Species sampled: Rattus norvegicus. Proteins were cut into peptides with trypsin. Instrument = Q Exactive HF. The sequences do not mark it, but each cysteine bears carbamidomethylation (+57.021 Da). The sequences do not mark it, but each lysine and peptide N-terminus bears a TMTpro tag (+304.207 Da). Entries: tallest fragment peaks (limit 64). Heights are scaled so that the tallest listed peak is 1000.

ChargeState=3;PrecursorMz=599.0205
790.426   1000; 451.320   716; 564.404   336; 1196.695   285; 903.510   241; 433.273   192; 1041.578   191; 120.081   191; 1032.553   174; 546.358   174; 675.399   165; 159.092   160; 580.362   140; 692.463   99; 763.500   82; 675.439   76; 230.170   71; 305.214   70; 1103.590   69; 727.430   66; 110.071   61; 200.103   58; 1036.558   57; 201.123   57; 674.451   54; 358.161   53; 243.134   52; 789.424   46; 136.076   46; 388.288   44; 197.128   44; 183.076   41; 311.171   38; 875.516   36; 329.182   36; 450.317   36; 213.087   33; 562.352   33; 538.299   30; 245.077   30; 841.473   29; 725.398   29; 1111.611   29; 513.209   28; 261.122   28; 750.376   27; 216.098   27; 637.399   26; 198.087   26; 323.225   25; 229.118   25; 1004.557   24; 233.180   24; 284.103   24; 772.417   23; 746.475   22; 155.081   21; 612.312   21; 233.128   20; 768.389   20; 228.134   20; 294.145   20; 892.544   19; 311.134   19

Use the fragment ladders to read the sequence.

In neutral form, the 3+ precursor at m/z 599.0205 has a mass of 1794.040 Da.

y series, C-terminal end first, starting from the mass of water plus a proton (19.018):
y1 451.320: +432.302 = K(+304.21)
y2 564.404: +113.084 = L/I
y3 692.463: +128.059 = Q
y4 763.500: +71.037 = A
y5 892.544: +129.044 = E
The gap from the last y ion to the whole peptide (MH+) is 902.50, which corresponds to a gap of unknown composition

b series (read from the N-terminus; start 1.007, a proton):
b1 433.273: +432.266 = Q with the terminal +304.21
b2 546.358: +113.085 = L/I
b3 675.399: +129.041 = E
b4 790.426: +115.027 = D
b5 903.510: +113.084 = L/I
b6 1032.553: +129.043 = E
b7 1103.590: +71.037 = A
Gap from the last b ion to MH+ - H2O: 673.45 = a gap of unknown composition

Calculated mass 1794.038 Da; matched peptide QLEDLEAQLK. Telling L from I takes more than these masses.

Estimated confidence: very strong
Annotated peaks: y1 +K at 451.320 | y2 +L at 564.404 | y3 +Q at 692.463 | y4 +A at 763.500 | y5 +E at 892.544 | b1 +Q at 433.273 | b2 +L at 546.358 | b3 +E at 675.399 | b4 +D at 790.426 | b5 +L at 903.510 | b6 +E at 1032.553 | b7 +A at 1103.590 | y3-18 at 674.451 | y3-17 at 675.439 | y4-17 at 746.475 | y5-17 at 875.516 | b4-18 at 772.417 | a6 at 1004.557 | int AQ at 200.103 | int DL-28 at 201.123 | int DL at 229.118 | int LE at 243.134 | int ED at 245.077 | int LED at 358.161 | tag ion at 305.214